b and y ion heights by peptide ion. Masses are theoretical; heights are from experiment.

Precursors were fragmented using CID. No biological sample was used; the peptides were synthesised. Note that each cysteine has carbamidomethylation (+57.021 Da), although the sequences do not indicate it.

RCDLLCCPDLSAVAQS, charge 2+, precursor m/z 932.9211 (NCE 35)
305.1456: 47 y3
317.1390: 4 b2
404.2140: 39 y4
432.1660: 45 b3
475.2511: 35 y5
538.2277: 13 b8²⁺
545.2501: 107 b4
562.2831: 46 y6
595.7412: 9 b9²⁺
652.2832: 71 b10²⁺
658.3341: 293 b5
675.3672: 42 y7
695.7993: 118 b11²⁺
731.3178: 268 b12²⁺
780.8520: 786 b13²⁺
790.3941: 24 y8
816.3705: 737 b14²⁺
818.3647: 377 b6
880.3998: 1000 b15²⁺
887.4469: 350 y9
978.3954: 438 b7
1047.4775: 197 y10
1075.4481: 20 b8
1190.4751: 133 b9
1207.5082: 154 y11
1303.5592: 322 b10
1320.5923: 72 y12
1390.5912: 153 b11
1433.6763: 22 y13
1461.6283: 189 b12
1548.7032: 7 y14
1560.6968: 507 b13
1631.7339: 228 b14
1708.7339: 1 y15

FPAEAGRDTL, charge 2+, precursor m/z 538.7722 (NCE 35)
233.1496: 15 y2
245.1284: 131 b2
281.1532: 1 y5²⁺
316.1656: 67 b3
348.1765: 8 y3
365.1876: 4 b7²⁺
381.1931: 3 y7²⁺
416.7116: 32 y8²⁺
422.7010: 94 b8²⁺
445.2082: 128 b4
465.2380: 1000 y9²⁺
473.2249: 280 b9²⁺
504.2776: 19 y4
516.2453: 116 b5
561.2991: 198 y5
573.2667: 7 b6
632.3362: 350 y6
729.3679: 16 b7
761.3788: 191 y7
832.4159: 407 y8
844.3948: 20 b8
929.4687: 52 y9
945.4424: 22 b9

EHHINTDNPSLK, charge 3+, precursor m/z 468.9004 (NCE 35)
130.6021: 1 y2²⁺
147.1128: 38 y1
174.1181: 1 y3²⁺
202.5875: 1 b3²⁺
222.6445: 135 y4²⁺
259.1295: 12 b4²⁺
260.1969: 31 y2
267.1088: 26 b2
279.6659: 82 y5²⁺
316.1510: 109 b5²⁺
337.1794: 45 y6²⁺
347.2289: 49 y3
366.6748: 63 b6²⁺
387.7032: 162 y7²⁺
404.1677: 74 b3
424.1883: 194 b7²⁺
444.2816: 757 y4
481.2097: 48 b8²⁺
501.2667: 83 y9²⁺
517.2518: 39 b4
558.3246: 1000 y5
569.7962: 146 y10²⁺
573.2521: 35 b10²⁺
629.7942: 47 b11²⁺
631.2947: 31 b5
638.3256: 33 y11²⁺
673.3515: 426 y6
732.3423: 4 b6
774.3992: 315 y7
847.3693: 7 b7
888.4421: 31 y8
961.4122: 8 b8
1001.5262: 1 y9
1145.4971: 1 b10

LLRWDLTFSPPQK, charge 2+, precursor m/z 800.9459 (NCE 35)
227.1754: 8 b2
275.1714: 10 y2
352.1923: 1 y6²⁺
372.2242: 140 y3
383.2765: 55 b3
399.2371: 3 b6²⁺
449.7609: 4 b7²⁺
459.2582: 5 y8²⁺
469.2769: 672 y4
523.2951: 8 b8²⁺
556.3090: 166 y5
569.3558: 24 b4
615.3375: 30 b10²⁺
663.8639: 43 b11²⁺
684.3828: 415 b5
687.8619: 43 y11²⁺
703.3774: 73 y6
727.8932: 35 b12²⁺
744.4039: 35 y12²⁺
797.4669: 3 b6
804.4250: 6 y7
898.5145: 98 b7
917.5091: 271 y8
1032.5360: 43 y9
1045.5829: 316 b8
1132.6150: 1000 b9
1218.6154: 80 y10
1229.6677: 45 b10
1326.7205: 5 b11
1374.7164: 9 y11
1454.7791: 91 b12

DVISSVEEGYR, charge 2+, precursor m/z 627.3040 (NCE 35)
215.1026: 173 b2
328.1867: 252 b3
338.1823: 119 y2
395.2037: 229 y3
415.2187: 138 b4
420.1983: 1 y7²⁺
463.7143: 3 y8²⁺
502.2508: 84 b5
520.2563: 857 y9²⁺
524.2463: 189 y4
569.7906: 7 y10²⁺
601.3192: 161 b6
653.2889: 623 y5
730.3618: 120 b7
752.3574: 290 y6
839.3893: 354 y7
859.4044: 149 b8
916.4258: 119 b9
926.4214: 1000 y8
1039.5055: 306 y9
1079.4891: 162 b10

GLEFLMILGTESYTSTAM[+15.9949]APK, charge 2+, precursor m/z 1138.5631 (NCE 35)
447.2238: 8 b4
462.2381: 72 y4
533.2752: 66 y5
536.7526: 11 y10²⁺
560.3079: 37 b5
601.2739: 24 y11²⁺
634.3229: 104 y6
651.7977: 15 y12²⁺
680.3085: 14 y13²⁺
691.3484: 99 b6
721.3549: 228 y7
736.8505: 16 y14²⁺
793.3925: 15 y15²⁺
804.4324: 301 b7
822.4026: 332 y8
858.9128: 32 y16²⁺
915.4548: 32 y17²⁺
917.5165: 502 b8
974.5380: 190 b9
985.4659: 264 y9
988.9890: 31 y18²⁺
1053.5104: 93 y19²⁺
1072.4979: 513 y10
1075.5856: 158 b10
1110.0524: 202 y20²⁺
1201.5405: 318 y11
1204.6282: 79 b11
1291.6603: 100 b12
1302.5883: 319 y12
1359.6096: 1000 y13
1454.7236: 168 b13
1472.6937: 370 y14
1555.7712: 183 b14
1585.7778: 112 y15
1642.8033: 36 b15
1716.8182: 52 y16
1743.8510: 28 b16
1814.8881: 56 b17
1829.9023: 21 y17
1961.9235: 140 b18
1976.9707: 7 y18

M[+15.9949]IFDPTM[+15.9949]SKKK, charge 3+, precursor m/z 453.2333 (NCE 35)
138.1075: 1 y2²⁺
147.1128: 16 y1
202.1550: 2 y3²⁺
261.1267: 99 b2
275.2078: 14 y2
319.1887: 4 y5²⁺
369.7126: 6 y6²⁺
408.1952: 54 b3
418.2390: 647 y7²⁺
475.7524: 119 y8²⁺
490.3347: 9 y4
523.2221: 183 b4
542.2461: 12 b9²⁺
549.2866: 1000 y9²⁺
605.8287: 148 y10²⁺
606.2936: 148 b10²⁺
620.2748: 107 b5
637.3702: 9 y5
721.3225: 5 b6
738.4178: 4 y6
835.4706: 5 y7
868.3579: 4 b7
950.4976: 1 y8
955.3900: 2 b8
1083.4850: 4 b9

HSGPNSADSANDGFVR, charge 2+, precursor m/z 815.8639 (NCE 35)
274.1874: 28 y2
282.1197: 25 b3
379.1725: 2 b4
421.2558: 15 y3
427.1754: 11 b9²⁺
433.2118: 6 y8²⁺
478.2773: 902 y4
490.7253: 1 y9²⁺
493.2154: 41 b5
526.2438: 2 y10²⁺
577.2289: 7 b12²⁺
580.2474: 28 b6
593.3042: 60 y5
605.7396: 9 b13²⁺
626.7812: 6 y12²⁺
651.2845: 60 b7
675.3077: 169 y13²⁺
679.2738: 9 b14²⁺
703.8184: 199 y14²⁺
707.3471: 128 y6
728.8080: 13 b15²⁺
747.3344: 259 y15²⁺
766.3115: 529 b8
778.3842: 105 y7
853.3435: 28 b9
865.4163: 1000 y8
924.3806: 46 b10
980.4432: 392 y9
1038.4236: 39 b11
1051.4803: 258 y10
1138.5123: 230 y11
1153.4504: 638 b12
1210.4719: 19 b13
1252.5553: 41 y12
1349.6080: 268 y13
1357.5404: 27 b14
1406.6295: 895 y14
1456.6088: 76 b15
1493.6615: 173 y15

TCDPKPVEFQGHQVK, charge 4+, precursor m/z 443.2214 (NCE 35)
147.1128: 2 y1
171.1044: 1 y4³⁺
190.1116: 6 y5³⁺
232.7978: 1 y6³⁺
246.1812: 3 y2
256.1530: 1 y4²⁺
262.0856: 11 b2
281.8206: 1 y7³⁺
284.6637: 1 y5²⁺
301.6338: 6 b5²⁺
348.6930: 10 y6²⁺
350.1602: 2 b6²⁺
374.2398: 4 y3
377.1125: 285 b3
390.2085: 18 y10³⁺
399.6944: 3 b7²⁺
422.2272: 12 y7²⁺
432.9068: 2 y11³⁺
464.2157: 1 b8²⁺
465.2578: 1000 y12³⁺
474.1653: 1 b4
486.7485: 3 y8²⁺
503.6001: 23 y13³⁺
508.9015: 1 b13³⁺
511.2987: 6 y4
536.2827: 1 y9²⁺
537.7499: 1 b9²⁺
556.9436: 8 y14³⁺
568.3202: 31 y5
584.8091: 89 y10²⁺
602.2603: 2 b5
630.2899: 1 b11²⁺
648.8566: 2 y11²⁺
696.3787: 7 y6
697.3830: 3 y12²⁺
699.3130: 1 b6
762.8486: 1 b13²⁺
798.3815: 1 b7
812.3828: 1 b14²⁺
843.4471: 1 y7
927.4241: 1 b8
972.4897: 1 y8
1071.5582: 1 y9

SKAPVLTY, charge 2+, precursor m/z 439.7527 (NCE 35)
182.0812: 475 y1
216.1343: 319 b2
242.1499: 7 b5²⁺
283.1288: 571 y2
287.1714: 60 b3
349.2158: 205 b7²⁺
384.2242: 23 b4
396.2129: 131 y3
396.2367: 131 y7²⁺
483.2926: 175 b5
495.2813: 22 y4
592.3341: 126 y5
596.3766: 660 b6
663.3712: 679 y6
697.4243: 1000 b7
791.4662: 1 y7

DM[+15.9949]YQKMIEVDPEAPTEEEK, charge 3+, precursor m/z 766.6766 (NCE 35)
263.0696: 11 b2
276.1554: 20 y2
318.1478: 2 y5²⁺
402.1927: 6 y7²⁺
405.1980: 7 y3
407.1671: 5 b6²⁺
426.1329: 8 b3
463.7092: 19 b7²⁺
466.7140: 6 y8²⁺
515.2404: 1000 y9²⁺
528.2305: 79 b8²⁺
534.2406: 12 y4
554.1915: 32 b4
572.7538: 98 y10²⁺
577.7646: 236 b9²⁺
622.2881: 62 y11²⁺
635.2781: 562 b10²⁺
635.2883: 562 y5
682.2865: 24 b5
683.8045: 37 b11²⁺
686.8094: 31 y12²⁺
732.3410: 344 y6
743.3514: 20 y13²⁺
748.3258: 112 b12²⁺
783.8444: 75 b13²⁺
803.3781: 142 y7
808.8716: 5 y14²⁺
813.3270: 39 b6
832.3707: 5 b14²⁺
872.9191: 15 y15²⁺
882.8946: 5 b15²⁺
926.4110: 116 b7
932.4207: 58 y8
947.4159: 12 b16²⁺
1011.9372: 25 b17²⁺
1029.4735: 605 y9
1055.4536: 131 b8
1076.4585: 33 b18²⁺
1091.9978: 5 y18²⁺
1144.5005: 194 y10
1154.5221: 101 b9
1243.5688: 28 y11
1269.5490: 297 b10
1372.6115: 2 y12
1495.6443: 2 b12
1566.6815: 7 b13

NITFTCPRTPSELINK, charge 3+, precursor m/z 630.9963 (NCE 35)
228.1343: 54 b2
244.1656: 3 y4²⁺
261.1557: 1 y2
329.1819: 11 b3
352.2029: 1 y6²⁺
374.2398: 2 y3
451.2531: 1 y8²⁺
476.2504: 5 b4
487.3239: 3 y4
495.7449: 2 b8²⁺
529.3036: 3 y9²⁺
546.2687: 5 b9²⁺
577.2980: 6 b5
577.8300: 28 y10²⁺
594.7952: 7 b10²⁺
616.3665: 9 y5
638.3112: 3 b11²⁺
657.8453: 20 y11²⁺
703.3985: 4 y6
708.3692: 63 y12²⁺
737.3287: 6 b6
759.3745: 3 b13²⁺
781.9034: 151 y13²⁺
800.4512: 4 y7
815.9165: 3 b14²⁺
832.4272: 1000 y14²⁺
872.9380: 5 b15²⁺
888.9693: 6 y15²⁺
901.4989: 2 y8
990.4825: 1 b8
1057.6000: 1 y9
1091.5303: 1 b9
1275.6150: 1 b11
1517.7417: 1 b13

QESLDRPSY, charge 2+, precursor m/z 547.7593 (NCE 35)
182.0812: 155 y1
258.1085: 141 b2
269.1132: 47 y2
319.1506: 14 y5²⁺
345.1405: 35 b3
365.1799: 4 b6²⁺
366.1660: 595 y3
375.6927: 40 y6²⁺
419.2087: 315 y7²⁺
457.2223: 257 b8²⁺
458.2245: 73 b4
522.2671: 573 y4
573.2515: 31 b5
637.2940: 1000 y5
729.3526: 85 b6
750.3781: 157 y6
826.4053: 3 b7
837.4101: 376 y7
913.4374: 42 b8
966.4527: 11 y8

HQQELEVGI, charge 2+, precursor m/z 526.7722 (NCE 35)
189.1234: 181 y2
262.1166: 1 b4²⁺
266.1248: 5 b2
288.1918: 233 y3
318.6586: 4 b5²⁺
383.1799: 39 b6²⁺
394.1833: 10 b3
417.2344: 94 y4
432.7141: 304 b7²⁺
461.2249: 1000 b8²⁺
523.2260: 1 b4
530.3184: 6 y5
636.3100: 138 b5
659.3610: 5 y6
765.3526: 499 b6
787.4196: 1 y7
864.4210: 633 b7
915.4782: 1 y8
921.4424: 229 b8